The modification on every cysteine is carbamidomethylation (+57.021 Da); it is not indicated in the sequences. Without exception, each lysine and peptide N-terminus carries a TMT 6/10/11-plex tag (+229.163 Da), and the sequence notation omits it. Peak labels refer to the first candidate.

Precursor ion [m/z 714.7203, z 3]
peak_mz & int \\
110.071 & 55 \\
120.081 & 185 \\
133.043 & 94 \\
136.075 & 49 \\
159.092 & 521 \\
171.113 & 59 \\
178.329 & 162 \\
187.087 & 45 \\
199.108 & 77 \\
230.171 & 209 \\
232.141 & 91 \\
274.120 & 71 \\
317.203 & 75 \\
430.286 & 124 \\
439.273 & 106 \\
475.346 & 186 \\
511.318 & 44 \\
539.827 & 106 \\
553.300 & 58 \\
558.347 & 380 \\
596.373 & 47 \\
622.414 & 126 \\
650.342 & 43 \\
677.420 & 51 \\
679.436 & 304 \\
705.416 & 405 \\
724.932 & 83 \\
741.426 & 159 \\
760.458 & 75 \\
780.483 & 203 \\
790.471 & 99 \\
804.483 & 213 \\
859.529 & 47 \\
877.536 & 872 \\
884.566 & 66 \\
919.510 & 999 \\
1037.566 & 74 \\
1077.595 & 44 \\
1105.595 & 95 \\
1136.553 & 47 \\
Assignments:
475.346	y2+ +KV
622.414	y3+ +F
679.436	y4+ +G
780.483	y5+ +T
877.536	y6+ +P
439.273	y6++
1037.566	y7+ +C
317.203	b1+ +S
430.286	b2+ +I
558.347	b3+ +Q
705.416	b4+ +F
804.483	b5+ +V
919.510	b6+ +D
1105.595	b7+ +W
859.529	y6-H2O+
677.420	a4+
1077.595	a7+
171.113	int. PT-CO
199.108	int. PT
760.458	int. PTGFK
120.081	immonium F
133.043	immonium C(cam)
159.092	immonium W
230.171	whole tag
Top candidate: SIQFVDWCPTGFKV (99%)
PTMs: only the fixed ones | Calculated mass: 2141.1385 Da | Intensity explained: 82% | Bonds covered: 12 of 13 | Residues whose order the peaks leave open: K13-V14

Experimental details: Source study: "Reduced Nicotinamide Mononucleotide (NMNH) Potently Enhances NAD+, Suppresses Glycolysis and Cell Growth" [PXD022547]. This sample is of Homo sapiens origin. Sample conditions: material: cultured cells. The digesting enzyme was trypsin. Setup: Orbitrap Fusion Lumos, HCD.